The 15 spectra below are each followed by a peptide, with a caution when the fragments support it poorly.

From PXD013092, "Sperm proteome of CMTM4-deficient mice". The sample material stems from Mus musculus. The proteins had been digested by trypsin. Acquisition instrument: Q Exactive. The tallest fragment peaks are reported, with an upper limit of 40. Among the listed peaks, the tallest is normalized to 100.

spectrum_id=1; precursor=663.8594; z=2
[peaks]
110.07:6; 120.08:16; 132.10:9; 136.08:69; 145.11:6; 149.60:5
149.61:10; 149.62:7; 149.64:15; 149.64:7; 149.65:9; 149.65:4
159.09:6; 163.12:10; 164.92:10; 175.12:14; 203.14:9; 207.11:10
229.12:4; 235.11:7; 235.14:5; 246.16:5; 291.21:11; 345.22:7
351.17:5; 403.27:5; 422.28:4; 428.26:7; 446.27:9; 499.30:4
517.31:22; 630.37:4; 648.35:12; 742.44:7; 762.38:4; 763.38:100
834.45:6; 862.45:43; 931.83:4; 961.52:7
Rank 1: unidentified

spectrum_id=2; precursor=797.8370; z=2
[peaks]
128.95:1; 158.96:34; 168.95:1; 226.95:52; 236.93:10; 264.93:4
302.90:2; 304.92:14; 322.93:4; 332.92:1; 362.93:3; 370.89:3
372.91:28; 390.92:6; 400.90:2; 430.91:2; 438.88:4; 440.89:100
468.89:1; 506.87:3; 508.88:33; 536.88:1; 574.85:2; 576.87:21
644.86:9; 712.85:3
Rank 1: no peptide assigned

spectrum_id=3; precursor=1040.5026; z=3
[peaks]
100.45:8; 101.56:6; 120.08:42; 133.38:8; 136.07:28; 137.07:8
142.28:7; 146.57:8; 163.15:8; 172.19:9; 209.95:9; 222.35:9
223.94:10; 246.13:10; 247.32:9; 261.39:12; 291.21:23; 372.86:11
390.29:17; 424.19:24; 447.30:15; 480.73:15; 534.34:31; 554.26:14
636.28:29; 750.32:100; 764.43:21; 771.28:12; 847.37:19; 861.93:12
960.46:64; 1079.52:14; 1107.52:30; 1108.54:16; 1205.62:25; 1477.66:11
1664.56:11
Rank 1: no peptide assigned

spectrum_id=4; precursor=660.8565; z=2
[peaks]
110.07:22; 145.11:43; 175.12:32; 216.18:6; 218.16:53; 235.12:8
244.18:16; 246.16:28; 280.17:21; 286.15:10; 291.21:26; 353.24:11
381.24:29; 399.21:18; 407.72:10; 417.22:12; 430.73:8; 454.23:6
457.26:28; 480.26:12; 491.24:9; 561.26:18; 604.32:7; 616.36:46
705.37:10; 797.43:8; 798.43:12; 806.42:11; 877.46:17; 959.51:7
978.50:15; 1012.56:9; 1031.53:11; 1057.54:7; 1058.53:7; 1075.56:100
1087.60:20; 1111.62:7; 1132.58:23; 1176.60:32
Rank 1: no reliable match

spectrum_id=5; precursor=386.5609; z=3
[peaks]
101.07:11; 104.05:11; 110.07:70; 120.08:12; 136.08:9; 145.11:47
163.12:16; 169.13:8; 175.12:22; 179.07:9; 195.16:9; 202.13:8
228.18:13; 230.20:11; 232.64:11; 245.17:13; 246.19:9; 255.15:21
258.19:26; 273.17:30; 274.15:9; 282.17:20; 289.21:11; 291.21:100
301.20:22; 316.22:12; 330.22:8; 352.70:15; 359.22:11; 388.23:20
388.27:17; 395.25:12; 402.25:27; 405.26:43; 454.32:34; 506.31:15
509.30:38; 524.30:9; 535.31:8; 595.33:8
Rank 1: [+144.1021]-HLNMINK[+144.1021] (confidence 0.55)
Marked peaks:
* 104.05 = Imm-M
* 110.07 = Imm-H
* 145.11 = intact tag
* 255.15 = b3++
* 282.17 = b1
* 291.21 = y1
* 388.23 = y2-NH3
* 395.25 = b2
* 405.26 = y2
* 509.30 = b3

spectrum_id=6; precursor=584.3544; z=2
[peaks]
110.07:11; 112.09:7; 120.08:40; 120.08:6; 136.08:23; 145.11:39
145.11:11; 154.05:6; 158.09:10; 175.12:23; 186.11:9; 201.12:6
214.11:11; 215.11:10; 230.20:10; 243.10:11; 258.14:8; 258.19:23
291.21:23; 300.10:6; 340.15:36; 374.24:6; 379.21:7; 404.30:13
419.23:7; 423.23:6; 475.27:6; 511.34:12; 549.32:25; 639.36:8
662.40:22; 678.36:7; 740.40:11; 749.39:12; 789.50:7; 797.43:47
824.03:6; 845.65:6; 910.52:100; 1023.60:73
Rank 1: [+144.1021]-ILGTFLFGR (confidence 0.95)
Marked peaks:
* 112.09 = Imm-R-NH3
* 120.08 = Imm-F
* 145.11 = intact tag
* 158.09 = y1-NH3
* 175.12 = y1
* 215.11 = y2-NH3
* 230.20 = a1
* 258.19 = b1
* 379.21 = y3
* 419.23 = LGTF internal
* 475.27 = y4-NH3
* 511.34 = b4-H2O
* 639.36 = y5
* 740.40 = y6
* 789.50 = b6
* 797.43 = y7
* 910.52 = y8

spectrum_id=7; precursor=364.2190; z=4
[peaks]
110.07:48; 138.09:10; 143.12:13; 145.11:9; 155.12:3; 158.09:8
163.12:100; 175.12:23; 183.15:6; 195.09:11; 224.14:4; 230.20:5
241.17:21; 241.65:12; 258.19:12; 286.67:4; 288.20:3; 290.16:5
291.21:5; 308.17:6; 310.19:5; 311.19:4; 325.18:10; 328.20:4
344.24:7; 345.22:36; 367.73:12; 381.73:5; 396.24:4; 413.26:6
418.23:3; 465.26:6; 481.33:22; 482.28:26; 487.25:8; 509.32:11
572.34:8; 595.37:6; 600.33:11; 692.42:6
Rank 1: [+144.1021]-LSHIPVTK[+144.1021]DR (confidence 0.40)
Marked peaks:
* 110.07 = Imm-H
* 145.11 = intact tag
* 158.09 = y1-NH3
* 175.12 = y1
* 230.20 = a1
* 241.65 = b3++
* 258.19 = b1
* 345.22 = b2
* 482.28 = b3
* 595.37 = b4
* 692.42 = b5

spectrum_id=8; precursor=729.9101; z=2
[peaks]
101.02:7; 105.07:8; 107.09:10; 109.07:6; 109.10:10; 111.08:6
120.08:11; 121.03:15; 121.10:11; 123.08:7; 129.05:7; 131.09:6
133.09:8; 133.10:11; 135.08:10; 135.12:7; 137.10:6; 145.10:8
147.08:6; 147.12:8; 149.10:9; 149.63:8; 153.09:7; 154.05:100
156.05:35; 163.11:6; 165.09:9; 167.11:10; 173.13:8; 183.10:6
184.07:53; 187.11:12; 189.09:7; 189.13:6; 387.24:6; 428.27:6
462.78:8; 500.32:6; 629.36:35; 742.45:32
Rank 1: [+144.1021]-ELIEIISGAAALD (confidence 0.45)
Marked peaks:
* 387.24 = b2
* 500.32 = b3
* 629.36 = b4
* 742.45 = b5

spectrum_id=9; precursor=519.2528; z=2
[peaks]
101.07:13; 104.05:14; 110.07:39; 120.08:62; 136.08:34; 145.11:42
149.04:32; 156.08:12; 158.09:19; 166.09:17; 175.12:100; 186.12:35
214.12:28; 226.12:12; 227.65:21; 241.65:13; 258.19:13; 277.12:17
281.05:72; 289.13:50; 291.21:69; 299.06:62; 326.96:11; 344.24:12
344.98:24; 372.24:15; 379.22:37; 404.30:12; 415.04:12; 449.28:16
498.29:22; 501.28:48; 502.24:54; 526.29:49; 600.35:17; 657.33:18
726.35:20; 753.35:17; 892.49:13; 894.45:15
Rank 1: not identified

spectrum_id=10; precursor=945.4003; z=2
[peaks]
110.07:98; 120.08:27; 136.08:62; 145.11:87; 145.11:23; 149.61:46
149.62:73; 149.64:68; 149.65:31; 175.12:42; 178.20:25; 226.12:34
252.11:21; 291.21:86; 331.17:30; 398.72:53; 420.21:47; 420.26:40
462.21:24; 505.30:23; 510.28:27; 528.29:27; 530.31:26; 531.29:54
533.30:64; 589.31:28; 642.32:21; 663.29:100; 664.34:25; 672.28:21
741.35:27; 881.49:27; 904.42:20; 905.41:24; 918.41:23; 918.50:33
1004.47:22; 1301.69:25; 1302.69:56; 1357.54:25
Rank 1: unknown

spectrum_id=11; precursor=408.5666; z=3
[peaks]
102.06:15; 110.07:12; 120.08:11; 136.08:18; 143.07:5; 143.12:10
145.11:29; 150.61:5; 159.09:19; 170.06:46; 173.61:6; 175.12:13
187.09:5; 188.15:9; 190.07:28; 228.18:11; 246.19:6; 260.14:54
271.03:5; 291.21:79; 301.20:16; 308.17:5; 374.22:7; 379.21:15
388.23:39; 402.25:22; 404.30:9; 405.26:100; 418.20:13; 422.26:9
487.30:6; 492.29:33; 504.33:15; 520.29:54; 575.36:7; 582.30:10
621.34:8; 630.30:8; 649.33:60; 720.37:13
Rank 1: [+144.1021]-DFLEAVNK[+144.1021] (confidence 0.95)
Marked peaks:
* 102.06 = Imm-E
* 120.08 = Imm-F
* 145.11 = intact tag
* 260.14 = b1
* 291.21 = y1
* 379.21 = a2
* 388.23 = y2-NH3
* 405.26 = y2
* 487.30 = y3-NH3
* 492.29 = a3
* 504.33 = y3
* 520.29 = b3
* 575.36 = y4
* 621.34 = a4
* 649.33 = b4
* 720.37 = b5

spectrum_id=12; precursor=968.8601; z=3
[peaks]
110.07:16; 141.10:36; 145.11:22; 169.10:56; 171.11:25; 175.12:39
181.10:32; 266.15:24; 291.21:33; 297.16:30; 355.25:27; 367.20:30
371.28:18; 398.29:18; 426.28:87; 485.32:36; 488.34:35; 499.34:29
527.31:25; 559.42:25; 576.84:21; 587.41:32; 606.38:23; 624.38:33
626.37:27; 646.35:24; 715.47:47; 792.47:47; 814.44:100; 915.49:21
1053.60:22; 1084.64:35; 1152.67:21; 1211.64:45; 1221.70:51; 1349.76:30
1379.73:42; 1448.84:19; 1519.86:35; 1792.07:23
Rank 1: not identified

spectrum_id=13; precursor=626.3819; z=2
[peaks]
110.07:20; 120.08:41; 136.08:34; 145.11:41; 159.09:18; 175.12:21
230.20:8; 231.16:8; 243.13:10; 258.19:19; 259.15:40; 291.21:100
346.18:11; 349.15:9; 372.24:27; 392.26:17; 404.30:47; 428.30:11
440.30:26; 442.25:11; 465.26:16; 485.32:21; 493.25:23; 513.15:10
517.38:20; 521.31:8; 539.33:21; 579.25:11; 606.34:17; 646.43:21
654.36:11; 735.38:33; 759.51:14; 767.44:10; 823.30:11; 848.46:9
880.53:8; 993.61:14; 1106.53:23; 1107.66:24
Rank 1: [+144.1021]-NSFLEIIK[+144.1021] (confidence 0.98)
Marked peaks:
* 120.08 = Imm-F
* 145.11 = intact tag
* 231.16 = a1
* 243.13 = LE internal
* 259.15 = b1
* 291.21 = y1
* 346.18 = b2
* 404.30 = y2
* 465.26 = a3
* 493.25 = b3
* 517.38 = y3
* 606.34 = b4
* 646.43 = y4
* 735.38 = b5
* 759.51 = y5
* 848.46 = b6
* 993.61 = y7

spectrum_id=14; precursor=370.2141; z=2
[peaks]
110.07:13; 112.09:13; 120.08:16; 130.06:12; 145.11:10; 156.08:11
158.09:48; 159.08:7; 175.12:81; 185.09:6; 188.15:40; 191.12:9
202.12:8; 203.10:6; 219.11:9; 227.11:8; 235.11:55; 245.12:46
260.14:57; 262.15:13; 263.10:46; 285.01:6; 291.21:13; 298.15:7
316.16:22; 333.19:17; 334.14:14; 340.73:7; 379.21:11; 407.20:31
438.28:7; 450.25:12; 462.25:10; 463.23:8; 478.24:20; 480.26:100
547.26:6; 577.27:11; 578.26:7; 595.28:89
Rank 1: none found

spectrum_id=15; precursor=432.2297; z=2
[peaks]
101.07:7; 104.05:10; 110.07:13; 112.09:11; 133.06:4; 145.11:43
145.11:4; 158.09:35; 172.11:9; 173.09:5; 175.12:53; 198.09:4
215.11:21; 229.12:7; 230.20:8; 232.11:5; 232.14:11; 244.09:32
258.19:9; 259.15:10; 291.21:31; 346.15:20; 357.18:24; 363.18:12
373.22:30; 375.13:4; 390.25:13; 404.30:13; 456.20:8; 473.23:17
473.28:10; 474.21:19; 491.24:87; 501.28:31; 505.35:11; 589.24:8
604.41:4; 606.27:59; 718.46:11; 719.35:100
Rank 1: [+144.1021]-LDMGAGR (confidence 0.25)
Marked peaks:
* 104.05 = Imm-M
* 112.09 = Imm-R-NH3
* 145.11 = intact tag
* 158.09 = y1-NH3
* 175.12 = y1
* 215.11 = y2-NH3
* 230.20 = a1
* 232.14 = y2
* 258.19 = b1
* 373.22 = b2
* 375.13 = DMGA internal
* 474.21 = y5-NH3
* 491.24 = y5
* 589.24 = y6-NH3
* 606.27 = y6